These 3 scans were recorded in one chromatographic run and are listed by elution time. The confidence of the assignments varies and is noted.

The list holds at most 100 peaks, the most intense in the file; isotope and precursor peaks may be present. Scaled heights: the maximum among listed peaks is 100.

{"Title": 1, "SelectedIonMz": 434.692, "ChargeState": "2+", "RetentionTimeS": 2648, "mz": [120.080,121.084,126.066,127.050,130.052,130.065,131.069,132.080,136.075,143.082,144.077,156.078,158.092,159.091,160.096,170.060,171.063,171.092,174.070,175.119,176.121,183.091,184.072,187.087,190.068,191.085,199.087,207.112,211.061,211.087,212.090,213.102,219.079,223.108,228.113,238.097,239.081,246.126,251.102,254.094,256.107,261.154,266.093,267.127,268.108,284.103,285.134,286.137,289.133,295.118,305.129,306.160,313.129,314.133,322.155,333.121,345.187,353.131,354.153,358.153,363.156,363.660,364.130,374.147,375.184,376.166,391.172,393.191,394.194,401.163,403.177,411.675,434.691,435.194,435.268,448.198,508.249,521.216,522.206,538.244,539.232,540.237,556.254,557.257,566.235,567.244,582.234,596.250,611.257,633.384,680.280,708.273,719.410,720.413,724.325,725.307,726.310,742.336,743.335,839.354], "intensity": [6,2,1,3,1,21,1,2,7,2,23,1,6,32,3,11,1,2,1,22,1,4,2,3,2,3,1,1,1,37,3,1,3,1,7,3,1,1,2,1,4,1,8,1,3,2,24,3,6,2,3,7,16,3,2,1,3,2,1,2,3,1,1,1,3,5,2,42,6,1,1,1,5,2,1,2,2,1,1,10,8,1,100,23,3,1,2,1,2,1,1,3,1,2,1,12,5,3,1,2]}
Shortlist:
  GS(-18.01)WYSMR (prob. 90%)
Fragment matches:
556.254,y4
393.191,y3
159.091,imm(W)
285.134,a3
557.257,y4 isotope
175.119,y1
313.129,b3
725.307,y5-NH3
538.244,y4-H2O
539.232,y4-NH3
228.113,int. S(-18.01)W-CO
306.160,y2
136.075,imm(Y)
289.133,y2-NH3
158.092,y1-NH3
394.194,y3 isotope
434.691,parent^2+
376.166,y3-NH3
726.310,y5-NH3 isotope
256.107,int. S(-18.01)W
127.050,b2
286.137,a3 isotope
363.156,y5-NH3^2+
742.336,y5
191.085,int. SM-CO
375.184,y3-H2O
314.133,b3 isotope
160.096,imm(W) isotope
219.079,int. SM
238.097,int. S(-18.01)W-H2O
435.194,parent^2+ isotope
251.102,int. YS
295.118,b3-H2O
743.335,y5 isotope
540.237,y4-NH3 isotope
363.660,y5-NH3^2+ isotope
724.325,y5-H2O
176.121,y1 isotope
223.108,int. YS-CO

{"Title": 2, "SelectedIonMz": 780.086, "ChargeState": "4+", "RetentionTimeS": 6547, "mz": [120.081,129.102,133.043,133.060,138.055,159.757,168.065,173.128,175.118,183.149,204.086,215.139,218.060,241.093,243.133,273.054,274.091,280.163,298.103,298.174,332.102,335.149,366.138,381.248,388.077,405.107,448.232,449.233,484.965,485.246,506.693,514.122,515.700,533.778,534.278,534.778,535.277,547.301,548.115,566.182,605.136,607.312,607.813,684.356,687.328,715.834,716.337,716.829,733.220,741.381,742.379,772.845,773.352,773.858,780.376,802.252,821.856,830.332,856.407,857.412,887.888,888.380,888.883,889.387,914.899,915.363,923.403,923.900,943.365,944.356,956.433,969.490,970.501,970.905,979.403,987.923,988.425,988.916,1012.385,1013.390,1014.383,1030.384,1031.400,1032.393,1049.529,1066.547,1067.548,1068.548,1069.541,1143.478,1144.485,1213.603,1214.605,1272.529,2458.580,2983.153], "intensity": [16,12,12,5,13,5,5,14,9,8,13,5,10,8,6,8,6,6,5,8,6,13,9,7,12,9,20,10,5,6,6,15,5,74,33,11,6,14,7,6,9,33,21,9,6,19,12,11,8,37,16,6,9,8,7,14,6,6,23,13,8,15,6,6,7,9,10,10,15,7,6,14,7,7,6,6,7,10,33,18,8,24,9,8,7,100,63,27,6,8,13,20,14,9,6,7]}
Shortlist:
  C(+39.99)EDC(+57.02)GKPLSIEADDNGC(+57.02)FPLDGHVLC(+57.02)R (prob. 75%)
  something else (prob. 25%)
Fragment matches:
1066.547,y9
533.778,y9^2+
1067.548,y9 isotope
741.381,y6
534.278,y9^2+ isotope
607.312,y10^2+
1012.385,b9-H2O
1068.548,y9 2nd isotope
1030.384,b9
856.407,y7
607.813,y10^2+ isotope
1213.603,y10
448.232,y3
715.834,y12^2+
1013.390,b9-H2O isotope
120.081,imm(F)
742.379,y6 isotope
943.365,b8
547.301,y4
969.490,y8
1214.605,y10 isotope
335.149,y2
857.412,y7 isotope
716.337,y12^2+ isotope
388.077,b3
133.043,imm(C(cam))
534.778,y9^2+ 2nd isotope
923.900,y16^2+ isotope
449.233,y3 isotope
218.060,int. C(+57.02)G
923.403,y16^2+
605.136,b5
175.118,y1
684.356,y5
405.107,int. EDC(+57.02)
915.363,a8
773.352,y13^2+ isotope
1272.529,b11
887.888,y15^2+
1143.478,b10
733.220,b6
273.054,b2
773.858,y13^2+ 2nd isotope
298.174,int. PLS
988.425,y17^2+ isotope
548.115,b4
1049.529,y9-NH3
914.899,y16-NH3^2+
944.356,b17-NH3^2+
970.501,y8 isotope
332.102,int. NGC(+57.02)
243.133,int. IE
772.845,y13^2+
821.856,y14-NH3^2+
687.328,y11^2+
987.923,y17^2+
485.246,y8^2+
979.403,y17-NH3^2+
535.277,y9^2+ 3rd isotope
506.693,b9-H2O^2+
280.163,int. PLS-H2O
515.700,b9^2+
215.139,int. IE-CO

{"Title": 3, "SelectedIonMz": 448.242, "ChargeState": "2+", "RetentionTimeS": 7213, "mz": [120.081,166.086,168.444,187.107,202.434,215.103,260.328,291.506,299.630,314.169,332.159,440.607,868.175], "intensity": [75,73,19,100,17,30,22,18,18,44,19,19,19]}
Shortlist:
  DVVLTTTF (prob. 45%)
  something else (prob. 55%)
Fragment matches:
187.107,a2
120.081,imm(F)
166.086,y1
314.169,b3
215.103,b2

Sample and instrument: Sample from Homo sapiens. The sample: material: L-PRF conditioned medium; extract: conditioned medium, 3 kDa ultrafiltration. Digested with trypsin. The fragmentation method was HCD, and the measurements were made on LTQ Orbitrap Elite.